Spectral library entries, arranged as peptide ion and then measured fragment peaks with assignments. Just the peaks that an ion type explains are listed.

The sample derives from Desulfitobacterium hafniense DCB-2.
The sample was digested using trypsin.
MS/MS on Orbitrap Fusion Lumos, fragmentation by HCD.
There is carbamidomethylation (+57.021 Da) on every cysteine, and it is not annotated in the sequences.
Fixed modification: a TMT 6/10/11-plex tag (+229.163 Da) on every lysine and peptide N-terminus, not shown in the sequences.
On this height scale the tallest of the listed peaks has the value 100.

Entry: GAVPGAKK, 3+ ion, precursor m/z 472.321
230.173	100 whole tag
259.200	23 a1
287.195	53 b1
330.238	24 a2
358.233	68 b2
376.280	34 y1
429.307	31 a3
457.303	64 b3
479.832	65 y5(2+)
480.334	70 y5(2+) 13C
861.603	7 y4
958.656	37 y5
959.659	42 y5 13C
Assignment confidence: 99%

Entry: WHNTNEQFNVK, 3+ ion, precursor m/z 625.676
110.072	9 imm H
120.082	20 imm F
216.100	14 int NT
230.172	56 whole tag
277.161	24 b2(2+)
334.183	50 b3(2+)
375.702	22 b4-H2O(2+)
376.280	100 y1
384.707	27 b4(2+)
388.259	10 a1
416.254	37 b1
432.724	16 b5-H2O(2+)
433.217	16 b5-NH3(2+)
441.729	27 b5(2+)
475.349	55 y2
497.245	12 b6-H2O(2+)
497.740	18 b6-NH3(2+)
506.251	50 b6(2+)
525.319	17 a2
553.314	68 b2
561.769	13 b7-NH3(2+)
570.281	13 b7(2+)
572.366	15 y3-NH3
589.393	79 y3
667.358	29 b3
736.463	57 y4
768.407	16 b4
847.497	15 y5-NH3
864.522	12 y5
882.450	18 b5
983.499	10 a6
1011.494	19 b6
Assignment confidence: 99%

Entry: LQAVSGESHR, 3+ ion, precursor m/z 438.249
102.056	3 imm E
110.073	15 imm H
145.063	4 int SG
156.595	3 y2(2+)
158.095	7 y1-NH3
175.122	40 y1
187.074	3 int GE
197.106	4 int SH-CO
200.112	4 y3(2+)
225.102	13 int SH
230.174	17 whole tag
255.629	6 y4-H2O(2+)
293.145	5 y5(2+)
295.156	8 y2-NH3
312.183	9 y2
315.265	11 a1
336.662	4 y6(2+)
343.260	50 b1
382.190	6 y3-NH3
399.216	28 y3
443.326	9 a2
471.321	100 b2
514.364	20 a3
525.333	3 b3-NH3
528.261	5 y4
542.359	59 b3
585.283	15 y5
641.430	4 b4
654.306	3 y6-H2O
655.291	3 y6-NH3
672.316	38 y6
771.387	3 y7
Assignment confidence: 99%

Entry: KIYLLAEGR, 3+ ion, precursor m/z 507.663
136.077	9 imm Y
158.094	24 y1-NH3
175.121	33 y1
215.116	19 y2-NH3
230.173	51 whole tag
232.143	100 y2
277.158	11 int IY
294.221	30 b1(2+)
350.764	22 b2(2+)
432.225	18 y4
432.296	48 b3(2+)
488.839	46 b4(2+)
489.340	57 b4(2+) 13C
545.310	29 y5
545.382	31 b5(2+)
580.901	19 b6(2+)
645.422	13 b7(2+)
645.924	19 b7(2+) 13C
658.394	23 y6
821.459	25 y7
934.544	18 y8
Assignment confidence: 99%

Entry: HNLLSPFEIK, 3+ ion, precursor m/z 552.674
120.082	14 imm F
157.098	9 int SP-CO
185.094	8 int SP
217.135	49 int PF-CO
230.172	33 whole tag
241.142	49 b2(2+)
245.131	24 int PF
249.125	6 int FE-CO
277.121	10 int FE
297.685	40 b3(2+)
332.164	4 int SPF
339.238	6 a1
367.233	41 b1
374.174	22 int PFE
376.279	89 y1
388.738	18 b5-H2O(2+)
397.744	8 b5(2+)
431.770	7 y5(2+)
446.271	8 b6(2+)
453.282	10 a2
461.207	5 int SPFE
481.277	100 b2
489.365	81 y2
566.367	27 a3
594.362	81 b3
600.398	17 y3-H2O
618.408	83 y3
679.452	10 a4
707.447	41 b4
765.478	63 y4
776.468	35 b5-H2O
794.479	32 b5
862.531	43 y5
949.563	16 y6
Assignment confidence: 99%